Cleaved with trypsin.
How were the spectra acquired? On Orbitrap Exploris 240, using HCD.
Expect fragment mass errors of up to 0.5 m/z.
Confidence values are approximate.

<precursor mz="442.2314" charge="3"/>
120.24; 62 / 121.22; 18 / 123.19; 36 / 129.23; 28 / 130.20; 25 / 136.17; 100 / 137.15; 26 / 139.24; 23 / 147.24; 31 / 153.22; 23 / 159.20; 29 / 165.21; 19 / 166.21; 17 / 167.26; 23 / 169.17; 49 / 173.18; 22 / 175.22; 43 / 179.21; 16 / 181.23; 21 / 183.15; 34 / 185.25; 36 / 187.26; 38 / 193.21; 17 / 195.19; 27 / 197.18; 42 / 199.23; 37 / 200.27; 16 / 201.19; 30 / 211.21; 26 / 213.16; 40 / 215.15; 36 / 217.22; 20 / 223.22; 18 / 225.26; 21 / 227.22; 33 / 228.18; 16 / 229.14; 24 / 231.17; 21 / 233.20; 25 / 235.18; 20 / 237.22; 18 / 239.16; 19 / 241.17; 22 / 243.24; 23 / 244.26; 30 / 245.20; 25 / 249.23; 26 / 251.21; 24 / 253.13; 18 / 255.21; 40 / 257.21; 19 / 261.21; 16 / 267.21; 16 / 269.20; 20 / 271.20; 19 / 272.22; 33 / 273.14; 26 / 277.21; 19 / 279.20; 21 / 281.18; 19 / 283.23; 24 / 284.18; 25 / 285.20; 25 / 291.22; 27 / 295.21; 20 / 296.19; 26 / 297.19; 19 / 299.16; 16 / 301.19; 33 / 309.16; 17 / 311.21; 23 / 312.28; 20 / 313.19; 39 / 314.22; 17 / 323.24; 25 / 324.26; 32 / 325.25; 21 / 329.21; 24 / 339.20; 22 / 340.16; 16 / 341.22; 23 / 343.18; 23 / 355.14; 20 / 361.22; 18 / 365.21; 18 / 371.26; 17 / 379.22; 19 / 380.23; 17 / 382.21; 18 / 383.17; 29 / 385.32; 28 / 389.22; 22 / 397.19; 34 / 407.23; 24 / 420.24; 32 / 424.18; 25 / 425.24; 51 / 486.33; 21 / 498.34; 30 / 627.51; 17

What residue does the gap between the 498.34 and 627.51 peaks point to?
That is a gap of 129.17, so it matches glutamate (E) (residue mass 129.04).

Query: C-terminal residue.
The residue is arginine (R).

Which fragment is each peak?
| m/z | ion |
|---|---|
| 136.17 | imm. Y |
| 159.20 | imm. W |
| 175.22 | y1 |
| 272.22 | y2 |
| 301.19 | b4²⁺ |
| 324.26 | b2 |
| 385.32 | y3 |
| 498.34 | y4 |
| 627.51 | y5 |

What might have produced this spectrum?
1) HWNYPEILPR, high, 95%

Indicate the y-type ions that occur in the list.
y1, y2, y3, y4 and y5.